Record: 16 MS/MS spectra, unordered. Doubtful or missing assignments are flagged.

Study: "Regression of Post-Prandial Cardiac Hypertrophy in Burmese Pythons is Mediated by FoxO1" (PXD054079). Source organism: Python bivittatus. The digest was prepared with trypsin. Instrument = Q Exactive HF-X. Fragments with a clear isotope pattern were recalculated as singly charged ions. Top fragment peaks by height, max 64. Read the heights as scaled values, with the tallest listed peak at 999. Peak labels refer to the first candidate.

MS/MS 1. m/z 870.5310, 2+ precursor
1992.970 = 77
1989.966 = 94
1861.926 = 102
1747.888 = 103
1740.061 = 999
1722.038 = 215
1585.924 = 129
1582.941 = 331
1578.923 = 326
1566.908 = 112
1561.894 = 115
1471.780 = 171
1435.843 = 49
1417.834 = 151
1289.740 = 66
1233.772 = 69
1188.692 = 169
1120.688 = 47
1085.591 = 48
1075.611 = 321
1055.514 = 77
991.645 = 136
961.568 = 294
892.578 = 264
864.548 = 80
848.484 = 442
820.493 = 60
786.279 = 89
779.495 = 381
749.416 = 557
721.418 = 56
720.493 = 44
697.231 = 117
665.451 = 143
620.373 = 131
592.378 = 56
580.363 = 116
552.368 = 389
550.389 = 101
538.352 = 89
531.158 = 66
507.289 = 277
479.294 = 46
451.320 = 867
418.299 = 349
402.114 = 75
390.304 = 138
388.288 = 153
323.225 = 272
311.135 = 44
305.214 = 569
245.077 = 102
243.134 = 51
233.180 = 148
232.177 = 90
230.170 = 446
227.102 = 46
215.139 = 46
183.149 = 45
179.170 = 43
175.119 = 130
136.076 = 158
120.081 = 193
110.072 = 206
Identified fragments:
451.320 y1
552.368 y2
665.451 y3
779.495 y4
892.578 y5
991.645 y6
1120.688 y7
1233.772 y8
507.289 b1
620.373 b2
749.416 b3
848.484 b4
961.568 b5
1075.611 b6
1188.692 b7
1289.740 b8
479.294 a1
592.378 a2
721.418 a3
820.493 a4
1740.061 prec
305.214 intact tag
Leading candidate: [+304.2071]-W[+15.9949]LEVINITK[+304.2071]
Certainty: highly likely
Formula: C69[13C]14H136N14[15N]4O21 | Cleavages seen: 8 of 8 | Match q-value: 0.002 | Taxon: Python bivittatus

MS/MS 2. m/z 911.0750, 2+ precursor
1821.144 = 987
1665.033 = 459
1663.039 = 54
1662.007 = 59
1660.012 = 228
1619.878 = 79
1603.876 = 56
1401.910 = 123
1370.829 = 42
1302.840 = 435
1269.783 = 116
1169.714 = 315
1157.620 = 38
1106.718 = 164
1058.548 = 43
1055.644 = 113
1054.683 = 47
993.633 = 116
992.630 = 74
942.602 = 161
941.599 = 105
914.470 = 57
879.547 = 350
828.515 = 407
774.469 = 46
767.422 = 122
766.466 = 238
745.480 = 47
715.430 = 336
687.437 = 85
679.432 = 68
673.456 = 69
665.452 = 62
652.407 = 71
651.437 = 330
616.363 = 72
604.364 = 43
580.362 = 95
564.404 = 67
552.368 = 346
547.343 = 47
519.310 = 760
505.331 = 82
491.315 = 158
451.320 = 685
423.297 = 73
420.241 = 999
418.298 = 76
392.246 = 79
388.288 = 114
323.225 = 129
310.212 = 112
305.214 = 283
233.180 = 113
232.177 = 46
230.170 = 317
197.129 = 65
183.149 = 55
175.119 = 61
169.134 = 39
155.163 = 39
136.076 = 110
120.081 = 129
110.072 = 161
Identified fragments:
451.320 y1
552.368 y2
651.437 y3
766.466 y4
879.547 y5
992.630 y6
420.241 b1
519.310 b2
616.363 b3
715.430 b4
828.515 b5
941.599 b6
1054.683 b7
1169.714 b8
392.246 a1
491.315 a2
687.437 a4
169.134 int(VP-CO)
197.129 int(VP)
310.212 int(PVL)
423.297 int(PVLI)
305.214 intact tag
942.602 b6 iso1
993.633 y6 iso1
Leading candidate: [+304.2071]-DVPVLILDVTK[+304.2071] picked at isotope +1
Certainty: almost certain
Formula: C72[13C]14H148N14[15N]4O23 | Cleavages seen: 10 of 10 | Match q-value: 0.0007 | Taxon: Python bivittatus

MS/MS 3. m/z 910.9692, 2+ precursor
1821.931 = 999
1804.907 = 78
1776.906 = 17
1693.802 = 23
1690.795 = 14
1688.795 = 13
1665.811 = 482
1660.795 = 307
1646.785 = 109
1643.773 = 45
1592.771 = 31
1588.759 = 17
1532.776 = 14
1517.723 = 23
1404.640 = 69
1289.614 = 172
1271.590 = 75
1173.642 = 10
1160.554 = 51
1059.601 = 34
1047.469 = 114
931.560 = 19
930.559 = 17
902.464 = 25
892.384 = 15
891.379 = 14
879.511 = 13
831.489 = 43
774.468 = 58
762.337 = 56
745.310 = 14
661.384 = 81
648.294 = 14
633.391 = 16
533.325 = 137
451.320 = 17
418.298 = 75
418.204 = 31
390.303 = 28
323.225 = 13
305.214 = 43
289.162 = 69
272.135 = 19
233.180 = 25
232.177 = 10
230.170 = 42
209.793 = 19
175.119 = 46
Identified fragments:
175.119 y1
289.162 y2
418.204 y3
648.294 y5
762.337 y6
891.379 y7
1047.469 y9
1160.554 y10
418.298 b1
533.325 b2
661.384 b3
774.468 b4
831.489 b5
930.559 b6
1059.601 b7
1173.642 b8
1532.776 b11
272.135 y2-NH3
745.310 y6-NH3
1271.590 y11-NH3
390.303 a1
633.391 a3
305.214 intact tag
892.384 y7 iso1
931.560 b6 iso1
Leading candidate: [+304.2071]-LN[+0.9840]QIGVENTEENR
Certainty: almost certain
Formula: C69[13C]7H126N20[15N]2O29 | Cleavages seen: 11 of 12 | Taxon: Python bivittatus

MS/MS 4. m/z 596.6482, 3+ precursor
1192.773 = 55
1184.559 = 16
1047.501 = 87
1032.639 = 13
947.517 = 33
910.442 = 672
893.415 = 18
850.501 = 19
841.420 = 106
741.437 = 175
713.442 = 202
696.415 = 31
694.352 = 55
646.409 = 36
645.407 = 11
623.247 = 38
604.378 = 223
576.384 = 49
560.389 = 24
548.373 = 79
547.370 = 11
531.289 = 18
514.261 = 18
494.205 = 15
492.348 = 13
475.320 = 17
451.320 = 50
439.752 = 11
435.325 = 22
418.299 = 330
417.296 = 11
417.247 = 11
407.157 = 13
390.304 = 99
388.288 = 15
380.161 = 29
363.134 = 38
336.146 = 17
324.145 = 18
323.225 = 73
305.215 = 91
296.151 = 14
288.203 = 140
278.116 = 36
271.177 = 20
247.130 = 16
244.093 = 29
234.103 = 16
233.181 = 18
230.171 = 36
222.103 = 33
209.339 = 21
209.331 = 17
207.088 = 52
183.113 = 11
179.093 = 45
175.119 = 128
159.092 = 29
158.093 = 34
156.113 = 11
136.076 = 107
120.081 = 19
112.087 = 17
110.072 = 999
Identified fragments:
175.119 y1
288.203 y2
417.247 y3
531.289 y4
694.352 y5
841.420 y6
910.442 y7
1047.501 y8
1184.559 y9
418.299 b1
604.378 b2
741.437 b3
439.752 b4(2+)
947.517 b5
158.093 y1-NH3
271.177 y2-NH3
514.261 y4-NH3
893.415 y7-NH3
390.304 a1
576.384 a2
713.442 a3
179.093 int(HS[-18.0106]-CO)
207.088 int(HS[-18.0106])
244.093 int(NE)
278.116 int(YN)
296.151 int(WH-CO)
324.145 int(WH)
380.161 int(S[-18.0106]FY)
407.157 int(YNE)
494.205 int(S[-18.0106]FYN)
110.072 Imm-H
112.087 Imm-R-NH3
120.081 Imm-F
136.076 Imm-Y
159.092 Imm-W
305.215 intact tag
Leading candidate: [+304.2071]-IWHHS[-18.0106]FYNELR
Certainty: highly likely
Formula: C79[13C]7H119N21[15N]2O19 | Cleavages seen: 10 of 10 | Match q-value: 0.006

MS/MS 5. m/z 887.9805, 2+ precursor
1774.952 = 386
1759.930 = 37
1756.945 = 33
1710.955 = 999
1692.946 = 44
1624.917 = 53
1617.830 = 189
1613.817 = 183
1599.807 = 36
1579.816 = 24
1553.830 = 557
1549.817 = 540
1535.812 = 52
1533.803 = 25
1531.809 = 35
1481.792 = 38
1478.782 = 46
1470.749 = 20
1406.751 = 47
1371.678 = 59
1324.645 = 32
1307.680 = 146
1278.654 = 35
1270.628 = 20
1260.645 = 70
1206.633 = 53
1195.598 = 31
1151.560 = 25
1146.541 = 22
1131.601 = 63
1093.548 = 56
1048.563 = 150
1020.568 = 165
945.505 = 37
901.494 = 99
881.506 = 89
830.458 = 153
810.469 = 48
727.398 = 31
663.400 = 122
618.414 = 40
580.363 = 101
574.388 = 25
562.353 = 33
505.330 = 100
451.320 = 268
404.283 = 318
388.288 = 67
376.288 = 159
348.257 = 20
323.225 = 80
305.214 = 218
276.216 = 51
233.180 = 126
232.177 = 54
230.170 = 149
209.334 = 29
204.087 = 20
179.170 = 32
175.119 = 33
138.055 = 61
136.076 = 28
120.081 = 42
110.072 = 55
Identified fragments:
451.320 y1
580.363 y2
727.398 y3
945.505 y5
1270.628 y8
1371.678 y9
404.283 b1
505.330 b2
618.414 b3
830.458 b5
901.494 b6
1048.563 b7
1195.598 b8
1324.645 b9
562.353 y2-H2O
663.400 y3-CH4SO
810.469 y4-CH4SO
881.506 y5-CH4SO
1093.548 y7-CH4SO
1206.633 y8-CH4SO
1307.680 y9-CH4SO
1131.601 b8-CH4SO
1260.645 b9-CH4SO
376.288 a1
1020.568 a7
1774.952 prec
120.081 Imm-F
305.214 intact tag
Leading candidate: [+304.2071]-VTLD[-18.0106]DAFM[+15.9949]EK[+304.2071]
Certainty: about even
Alternative assignments: [+304.2071]-VTLDD[-18.0106]AFM[+15.9949]EK[+304.2071], about even
Taxon: Python bivittatus

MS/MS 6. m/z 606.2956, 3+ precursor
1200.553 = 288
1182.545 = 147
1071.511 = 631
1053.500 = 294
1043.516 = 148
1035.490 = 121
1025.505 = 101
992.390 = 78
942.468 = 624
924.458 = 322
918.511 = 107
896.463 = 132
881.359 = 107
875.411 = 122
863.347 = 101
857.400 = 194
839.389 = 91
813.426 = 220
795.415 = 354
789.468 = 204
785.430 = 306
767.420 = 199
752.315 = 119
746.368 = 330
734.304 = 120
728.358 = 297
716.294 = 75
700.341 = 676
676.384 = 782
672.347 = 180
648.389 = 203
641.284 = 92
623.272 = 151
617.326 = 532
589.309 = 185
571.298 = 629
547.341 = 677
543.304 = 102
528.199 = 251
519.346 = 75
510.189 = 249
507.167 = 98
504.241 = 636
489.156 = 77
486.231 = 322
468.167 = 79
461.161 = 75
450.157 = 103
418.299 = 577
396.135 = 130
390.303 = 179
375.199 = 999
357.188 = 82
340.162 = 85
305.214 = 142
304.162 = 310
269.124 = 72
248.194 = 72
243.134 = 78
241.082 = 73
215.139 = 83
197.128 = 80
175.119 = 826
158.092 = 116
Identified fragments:
175.119 y1
304.162 y2
375.199 y3
504.241 y4
617.326 y5
746.368 y6
875.411 y7
418.299 b1
547.341 b2
676.384 b3
789.468 b4
942.468 b5
1071.511 b6
1200.553 b7
158.092 y1-NH3
357.188 y3-H2O
486.231 y4-H2O
728.358 y6-H2O
857.400 y7-H2O
924.458 b5-H2O
1053.500 b6-H2O
1182.545 b7-H2O
390.303 a1
519.346 a2
648.389 a3
1043.516 a6
215.139 int(EL-CO)
243.134 int(EL)
396.135 int(ELE[+23.9581])
305.214 intact tag
Leading candidate: [+304.2071]-IEELEEELEAER and an aluminium ion in place of three protons (+23.958 Da), position not fixed by the fragments
Certainty: about even
Alternative assignments: [+304.2071]-IEELEEEIEAER, carrying an aluminium ion in place of three protons (+23.958 Da) at an undetermined site, about even

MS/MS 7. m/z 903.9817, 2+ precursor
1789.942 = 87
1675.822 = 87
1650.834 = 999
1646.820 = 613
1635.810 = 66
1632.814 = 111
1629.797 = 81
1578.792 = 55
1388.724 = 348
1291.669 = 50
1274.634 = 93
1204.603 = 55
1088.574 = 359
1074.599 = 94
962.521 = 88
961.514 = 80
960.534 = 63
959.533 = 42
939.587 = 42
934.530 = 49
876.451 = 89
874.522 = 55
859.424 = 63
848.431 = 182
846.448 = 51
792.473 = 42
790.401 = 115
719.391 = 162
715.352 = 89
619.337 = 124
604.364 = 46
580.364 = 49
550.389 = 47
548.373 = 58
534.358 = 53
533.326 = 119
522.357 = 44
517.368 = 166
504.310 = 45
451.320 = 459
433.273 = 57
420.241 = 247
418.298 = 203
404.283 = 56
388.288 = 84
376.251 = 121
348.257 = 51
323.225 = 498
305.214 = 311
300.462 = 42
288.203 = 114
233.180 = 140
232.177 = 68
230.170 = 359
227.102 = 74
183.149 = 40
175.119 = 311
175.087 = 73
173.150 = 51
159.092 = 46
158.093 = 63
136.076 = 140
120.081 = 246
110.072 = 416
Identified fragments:
175.119 y1
846.448 y6
959.533 y7
1088.574 y8
1274.634 y10
420.241 b1
533.326 b2
604.364 b3
719.391 b4
848.431 b5
961.514 b6
1074.599 b7
158.093 y1-NH3
715.352 y5-H2O
159.092 Imm-W
305.214 intact tag
962.521 b6 iso1
Leading candidate: [+304.2071]-DLADELLW[+15.9949]VQER
Certainty: more likely than not

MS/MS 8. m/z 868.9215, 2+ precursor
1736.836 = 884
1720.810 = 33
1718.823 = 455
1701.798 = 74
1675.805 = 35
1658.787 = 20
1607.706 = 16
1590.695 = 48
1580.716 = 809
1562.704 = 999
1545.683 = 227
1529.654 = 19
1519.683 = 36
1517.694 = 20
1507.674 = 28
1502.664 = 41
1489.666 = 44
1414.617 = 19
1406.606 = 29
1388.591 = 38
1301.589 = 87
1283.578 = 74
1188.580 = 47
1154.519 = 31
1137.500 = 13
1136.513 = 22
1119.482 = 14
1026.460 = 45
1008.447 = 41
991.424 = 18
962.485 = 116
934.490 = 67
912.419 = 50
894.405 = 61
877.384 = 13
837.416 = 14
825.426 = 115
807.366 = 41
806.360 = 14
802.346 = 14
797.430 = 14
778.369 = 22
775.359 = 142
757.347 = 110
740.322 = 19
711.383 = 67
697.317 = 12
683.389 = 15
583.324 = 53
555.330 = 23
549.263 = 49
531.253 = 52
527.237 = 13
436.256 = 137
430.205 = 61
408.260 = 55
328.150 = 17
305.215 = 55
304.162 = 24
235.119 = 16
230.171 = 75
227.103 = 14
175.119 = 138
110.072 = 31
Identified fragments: none
Leading candidate: no peptide assigned

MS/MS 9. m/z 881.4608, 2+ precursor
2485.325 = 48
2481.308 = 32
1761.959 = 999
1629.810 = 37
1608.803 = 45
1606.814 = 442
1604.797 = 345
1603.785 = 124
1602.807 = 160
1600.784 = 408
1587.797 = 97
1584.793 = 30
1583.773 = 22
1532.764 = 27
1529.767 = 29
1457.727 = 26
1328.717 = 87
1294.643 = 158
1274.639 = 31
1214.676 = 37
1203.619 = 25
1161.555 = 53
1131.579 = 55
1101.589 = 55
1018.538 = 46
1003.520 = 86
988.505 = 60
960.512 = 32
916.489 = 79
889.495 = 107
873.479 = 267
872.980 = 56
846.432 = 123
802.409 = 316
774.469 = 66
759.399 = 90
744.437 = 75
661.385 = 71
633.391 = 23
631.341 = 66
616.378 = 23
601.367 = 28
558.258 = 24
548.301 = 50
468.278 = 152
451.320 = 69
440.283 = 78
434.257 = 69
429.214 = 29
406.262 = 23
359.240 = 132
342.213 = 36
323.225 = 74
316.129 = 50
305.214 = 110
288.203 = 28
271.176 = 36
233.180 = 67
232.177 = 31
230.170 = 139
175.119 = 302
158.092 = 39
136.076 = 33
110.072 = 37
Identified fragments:
175.119 y1
288.203 y2
359.240 y3
601.367 y5
916.489 y7
1003.520 y8
1131.579 y9
1294.643 y10
468.278 b1
631.341 b2
759.399 b3
846.432 b4
1161.555 b6
1274.639 b7
1587.797 b10
158.092 y1-NH3
271.176 y2-NH3
342.213 y3-NH3
802.409 y6-NH3
440.283 a1
429.214 int(PW[+31.9898]I)
558.258 int(PW[+31.9898]IE)
136.076 Imm-Y
305.214 intact tag
Leading candidate: [+304.2071]-YYQSPW[+31.9898]IEAIR
Certainty: highly likely
Formula: C76[13C]7H121N17[15N]2O23 | Cleavages seen: 9 of 10 | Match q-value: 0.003 | Taxon: Python bivittatus

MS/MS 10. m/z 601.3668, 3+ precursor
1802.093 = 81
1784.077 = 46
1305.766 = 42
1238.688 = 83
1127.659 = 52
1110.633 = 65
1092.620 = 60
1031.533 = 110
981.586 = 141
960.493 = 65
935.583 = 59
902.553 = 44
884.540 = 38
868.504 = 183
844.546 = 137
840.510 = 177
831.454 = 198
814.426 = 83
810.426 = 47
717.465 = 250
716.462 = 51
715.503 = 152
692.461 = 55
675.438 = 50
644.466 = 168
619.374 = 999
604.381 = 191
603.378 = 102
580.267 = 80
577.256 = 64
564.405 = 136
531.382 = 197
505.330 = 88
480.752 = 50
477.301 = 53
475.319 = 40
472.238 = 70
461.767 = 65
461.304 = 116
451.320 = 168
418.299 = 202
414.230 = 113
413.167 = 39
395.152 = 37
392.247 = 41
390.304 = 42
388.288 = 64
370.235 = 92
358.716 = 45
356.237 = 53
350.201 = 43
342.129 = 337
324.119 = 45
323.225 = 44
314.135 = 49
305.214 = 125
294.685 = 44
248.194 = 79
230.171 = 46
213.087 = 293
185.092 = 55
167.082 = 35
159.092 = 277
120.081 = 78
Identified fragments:
451.320 y1
564.405 y2
692.461 y3
418.299 b1
531.382 b2
644.466 b3
715.503 b4
868.504 b5
981.586 b6
1110.633 b7
1238.688 b8
675.438 y3-NH3
1092.620 b7-H2O
390.304 a1
840.510 a5
1802.093 prec
305.214 intact tag
Leading candidate: [+304.2071]-ILLAELEQLK[+304.2071], carrying an aluminium ion in place of three protons (+23.958 Da) at an undetermined site
Certainty: highly likely
Taxon: Python bivittatus

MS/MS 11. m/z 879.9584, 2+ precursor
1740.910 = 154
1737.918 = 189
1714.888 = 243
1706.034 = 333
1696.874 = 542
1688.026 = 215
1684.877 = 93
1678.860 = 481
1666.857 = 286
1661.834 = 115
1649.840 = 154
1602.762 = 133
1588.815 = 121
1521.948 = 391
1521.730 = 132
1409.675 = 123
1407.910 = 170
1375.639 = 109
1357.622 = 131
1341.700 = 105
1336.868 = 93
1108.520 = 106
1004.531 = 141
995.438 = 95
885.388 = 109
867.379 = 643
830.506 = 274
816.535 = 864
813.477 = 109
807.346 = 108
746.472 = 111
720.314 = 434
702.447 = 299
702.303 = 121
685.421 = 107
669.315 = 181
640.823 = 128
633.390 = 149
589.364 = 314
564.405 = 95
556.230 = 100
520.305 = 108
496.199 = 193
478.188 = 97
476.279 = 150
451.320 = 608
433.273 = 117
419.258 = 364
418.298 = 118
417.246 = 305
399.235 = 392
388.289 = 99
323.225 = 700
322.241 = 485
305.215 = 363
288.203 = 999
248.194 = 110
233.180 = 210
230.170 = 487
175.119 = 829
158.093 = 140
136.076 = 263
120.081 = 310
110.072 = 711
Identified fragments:
175.119 y1
288.203 y2
417.246 y3
556.230 y4
669.315 y5
885.388 y7
419.258 b1
520.305 b2
633.390 b3
746.472 b4
158.093 y1-NH3
399.235 y3-H2O
867.379 y7-H2O
995.438 y8-H2O
1108.520 y9-H2O
305.215 intact tag
Leading candidate: [+304.2071]-NTLLQSELDELR with an aluminium ion in place of three protons (+23.958 Da) (unlocalised)
Certainty: highly likely
Taxon: Python bivittatus

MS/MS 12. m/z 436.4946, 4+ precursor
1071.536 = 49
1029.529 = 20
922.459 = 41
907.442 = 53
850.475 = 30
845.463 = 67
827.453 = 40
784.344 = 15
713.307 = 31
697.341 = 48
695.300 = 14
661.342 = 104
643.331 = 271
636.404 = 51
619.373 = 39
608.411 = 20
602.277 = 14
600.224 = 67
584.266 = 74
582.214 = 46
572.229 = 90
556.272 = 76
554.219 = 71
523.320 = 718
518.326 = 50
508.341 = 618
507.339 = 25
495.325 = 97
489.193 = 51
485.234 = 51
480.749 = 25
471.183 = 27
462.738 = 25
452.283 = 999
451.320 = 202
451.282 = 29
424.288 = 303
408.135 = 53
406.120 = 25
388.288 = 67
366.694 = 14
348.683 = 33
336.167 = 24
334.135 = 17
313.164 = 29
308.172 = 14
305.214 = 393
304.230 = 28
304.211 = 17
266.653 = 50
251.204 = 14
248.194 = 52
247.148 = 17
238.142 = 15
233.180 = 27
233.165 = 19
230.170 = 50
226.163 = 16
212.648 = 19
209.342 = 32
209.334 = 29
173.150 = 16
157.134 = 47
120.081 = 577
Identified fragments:
451.320 y1
226.163 y1(2+)
508.341 y2
661.342 y3
366.694 y4(2+)
845.463 y5
480.749 y6(2+)
452.283 b1
523.320 b2
636.404 b3
643.331 y3-H2O
827.453 y5-H2O
424.288 a1
495.325 a2
608.411 a3
120.081 Imm-F
305.214 intact tag
Leading candidate: [+304.2071]-FALFDLAEGK[+304.2071] + an aluminium ion in place of three protons (+23.958 Da) (site open)
Certainty: highly likely
Taxon: Python bivittatus

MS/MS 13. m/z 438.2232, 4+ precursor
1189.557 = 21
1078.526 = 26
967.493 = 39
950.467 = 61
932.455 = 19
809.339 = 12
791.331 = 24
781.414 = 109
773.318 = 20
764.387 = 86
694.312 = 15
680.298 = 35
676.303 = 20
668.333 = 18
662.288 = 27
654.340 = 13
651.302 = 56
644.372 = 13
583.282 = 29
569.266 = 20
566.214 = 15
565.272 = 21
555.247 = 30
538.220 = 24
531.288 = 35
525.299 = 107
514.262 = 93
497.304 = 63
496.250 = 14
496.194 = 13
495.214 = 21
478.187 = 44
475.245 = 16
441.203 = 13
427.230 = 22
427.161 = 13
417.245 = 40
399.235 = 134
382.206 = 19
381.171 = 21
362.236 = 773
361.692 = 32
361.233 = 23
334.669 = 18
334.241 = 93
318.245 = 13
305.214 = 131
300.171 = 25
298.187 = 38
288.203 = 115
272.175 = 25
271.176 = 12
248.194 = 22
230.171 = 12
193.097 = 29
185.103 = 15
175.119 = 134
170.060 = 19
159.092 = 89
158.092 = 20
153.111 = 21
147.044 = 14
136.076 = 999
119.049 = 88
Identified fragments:
175.119 y1
288.203 y2
441.203 y3
555.247 y4
668.333 y5
334.669 y5(2+)
781.414 y6
967.493 y7
362.236 b1
525.299 b2
654.340 b3
158.092 y1-NH3
271.176 y2-NH3
538.220 y4-NH3
651.302 y5-NH3
764.387 y6-NH3
382.206 y6-H2O(2+)
950.467 y7-NH3
475.245 y7-H2O(2+)
1078.526 y8-H2O
334.241 a1
497.304 a2
272.175 int(WL-CO)
300.171 int(WL)
136.076 Imm-Y
159.092 Imm-W
305.214 intact tag
Leading candidate: [+304.2071]-GYEEWLLNEIR with an aluminium ion in place of three protons (+23.958 Da) (unlocalised)
Certainty: highly likely
Taxon: Python bivittatus

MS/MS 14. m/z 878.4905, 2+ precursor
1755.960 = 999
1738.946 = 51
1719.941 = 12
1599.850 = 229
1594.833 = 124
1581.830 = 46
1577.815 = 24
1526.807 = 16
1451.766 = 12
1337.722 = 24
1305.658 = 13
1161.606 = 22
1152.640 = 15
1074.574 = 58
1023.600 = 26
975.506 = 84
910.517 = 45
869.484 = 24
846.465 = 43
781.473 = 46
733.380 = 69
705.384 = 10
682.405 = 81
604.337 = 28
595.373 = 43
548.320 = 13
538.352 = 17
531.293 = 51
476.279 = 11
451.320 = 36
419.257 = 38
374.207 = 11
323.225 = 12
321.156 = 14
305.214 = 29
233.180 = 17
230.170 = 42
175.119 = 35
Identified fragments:
451.320 y1
538.352 y2
595.373 y3
682.405 y4
781.473 y5
910.517 y6
1023.600 y7
1152.640 y8
1337.722 y10
419.257 b1
476.279 b2
604.337 b3
733.380 b4
846.465 b5
975.506 b6
1074.574 b7
1161.606 b8
1305.658 b10
705.384 a4
869.484 prec-H2O(2+)
305.214 intact tag
Leading candidate: [+304.2071]-NGQEIQ[+0.9840]VSGSK[+304.2071]
Certainty: almost certain
Formula: C62[13C]14H128N16[15N]4O26 | Cleavages seen: 10 of 10 | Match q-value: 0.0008 | Taxon: Python bivittatus

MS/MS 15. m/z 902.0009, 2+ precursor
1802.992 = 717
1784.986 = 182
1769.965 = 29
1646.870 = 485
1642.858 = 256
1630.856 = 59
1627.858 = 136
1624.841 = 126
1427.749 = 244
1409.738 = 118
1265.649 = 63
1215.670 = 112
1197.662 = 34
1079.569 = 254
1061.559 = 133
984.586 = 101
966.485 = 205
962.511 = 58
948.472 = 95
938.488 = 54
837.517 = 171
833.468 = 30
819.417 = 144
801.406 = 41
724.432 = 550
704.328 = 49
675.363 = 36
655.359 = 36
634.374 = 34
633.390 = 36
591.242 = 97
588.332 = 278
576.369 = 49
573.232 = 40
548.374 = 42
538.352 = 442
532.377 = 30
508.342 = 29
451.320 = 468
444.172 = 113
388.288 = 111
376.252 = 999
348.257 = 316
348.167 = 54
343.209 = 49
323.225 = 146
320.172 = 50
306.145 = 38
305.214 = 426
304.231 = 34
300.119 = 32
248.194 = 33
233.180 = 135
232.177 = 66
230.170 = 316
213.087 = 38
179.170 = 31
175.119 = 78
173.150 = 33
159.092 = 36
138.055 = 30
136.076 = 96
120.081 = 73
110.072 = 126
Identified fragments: none
Leading candidate: no reliable match

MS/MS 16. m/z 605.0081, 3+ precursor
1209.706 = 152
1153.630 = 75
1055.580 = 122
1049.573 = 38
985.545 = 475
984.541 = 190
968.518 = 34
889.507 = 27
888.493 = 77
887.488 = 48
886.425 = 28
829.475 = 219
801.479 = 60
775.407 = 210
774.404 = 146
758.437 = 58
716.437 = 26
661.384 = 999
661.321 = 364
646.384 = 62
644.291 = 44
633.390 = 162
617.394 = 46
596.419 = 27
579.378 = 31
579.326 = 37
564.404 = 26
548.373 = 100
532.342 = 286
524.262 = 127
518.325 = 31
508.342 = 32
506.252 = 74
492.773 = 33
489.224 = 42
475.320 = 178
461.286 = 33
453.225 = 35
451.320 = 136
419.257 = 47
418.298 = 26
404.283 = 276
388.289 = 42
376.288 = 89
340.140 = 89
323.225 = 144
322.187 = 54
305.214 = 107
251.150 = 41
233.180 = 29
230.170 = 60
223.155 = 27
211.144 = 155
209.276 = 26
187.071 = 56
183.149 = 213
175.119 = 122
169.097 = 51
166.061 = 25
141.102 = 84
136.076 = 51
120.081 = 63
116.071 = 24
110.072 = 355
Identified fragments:
175.119 y1
322.187 y2
524.262 y3
661.321 y4
774.404 y5
887.488 y6
984.541 y7
492.773 y7(2+)
1055.580 y8
404.283 b1
475.320 b2
532.342 b3
661.384 b4
758.437 b5
829.475 b6
506.252 y3-H2O
644.291 y4-NH3
376.288 a1
633.390 a4
801.479 a6
141.102 int(PA-CO)
169.097 int(PA)
183.149 int(PI-CO)
187.071 int(GE)
211.144 int(PI)
223.155 int(IH-CO)
251.150 int(IH)
340.140 int(HW[+15.9949])
453.225 int(IHW[+15.9949])
461.286 int(PIIH)
110.072 Imm-H
120.081 Imm-F
305.214 intact tag
Leading candidate: [+304.2071]-VAGEPAPIIHW[+15.9949]FR
Certainty: more likely than not